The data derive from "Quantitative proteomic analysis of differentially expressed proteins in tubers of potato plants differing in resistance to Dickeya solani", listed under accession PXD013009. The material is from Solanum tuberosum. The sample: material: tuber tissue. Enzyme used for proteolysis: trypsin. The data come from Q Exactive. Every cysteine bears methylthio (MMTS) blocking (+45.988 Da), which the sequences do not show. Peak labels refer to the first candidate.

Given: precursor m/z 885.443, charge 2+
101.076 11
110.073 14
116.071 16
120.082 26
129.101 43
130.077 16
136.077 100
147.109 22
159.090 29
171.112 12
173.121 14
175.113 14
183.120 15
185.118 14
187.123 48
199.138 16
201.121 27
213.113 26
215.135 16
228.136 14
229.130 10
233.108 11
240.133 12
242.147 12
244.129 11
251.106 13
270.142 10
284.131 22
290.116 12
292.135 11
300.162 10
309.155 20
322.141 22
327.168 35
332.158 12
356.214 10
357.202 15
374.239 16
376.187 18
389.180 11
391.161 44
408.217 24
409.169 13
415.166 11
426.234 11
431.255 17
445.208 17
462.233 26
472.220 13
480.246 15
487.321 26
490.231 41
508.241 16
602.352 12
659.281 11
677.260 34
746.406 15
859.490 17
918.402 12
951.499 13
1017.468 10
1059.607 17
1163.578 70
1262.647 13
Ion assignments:
- 374.239: y3
- 487.321: y4
- 602.352: y5
- 951.499: y8
- 1163.578: y10
- 1262.647: y11
- 322.141: b3
- 409.169: b4
- 508.241: b5
- 391.161: b4-18
- 490.231: b5-18
- 480.246: a5
- 376.187: int FDI
- 415.166: int PDAM
- 677.260: int PDAMFD
- 120.082: Imm-F
- 136.077: Imm-Y
Call: TGYSVVPDAMFDIQVK 99%
Chemical formula: C80H124N18O25S; Theoretical neutral mass: 1768.8706 Da; Explained intensity: 38%; Neutral mass: 1768.871 Da